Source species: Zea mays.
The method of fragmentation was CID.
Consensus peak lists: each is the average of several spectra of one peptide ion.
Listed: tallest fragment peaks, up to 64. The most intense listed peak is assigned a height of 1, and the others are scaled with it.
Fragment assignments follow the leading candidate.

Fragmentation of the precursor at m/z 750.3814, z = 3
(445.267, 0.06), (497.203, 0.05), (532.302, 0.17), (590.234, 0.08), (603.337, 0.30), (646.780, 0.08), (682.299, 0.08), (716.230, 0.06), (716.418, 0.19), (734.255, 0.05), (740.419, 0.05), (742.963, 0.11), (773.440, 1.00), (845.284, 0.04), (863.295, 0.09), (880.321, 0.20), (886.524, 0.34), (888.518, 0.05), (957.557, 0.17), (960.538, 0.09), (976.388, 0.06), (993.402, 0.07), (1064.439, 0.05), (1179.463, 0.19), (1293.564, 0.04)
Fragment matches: {"773.44": "y8", "886.52": "y9", "603.34": "y6", "880.32": "b8", "716.42": "y7", "1179.46": "b11", "532.30": "y5", "957.56": "y10", "863.30": "b8-NH3", "993.40": "b9", "445.27": "y4", "716.23": "b7-NH3", "1064.44": "b10"}
Proposed sequence: SGETEDNFIADLAIGLASGQIK [99%]
Monoisotopic mass: 2248.1223 Da
Order not fixed by the main ion series: S1-F8, G19-K22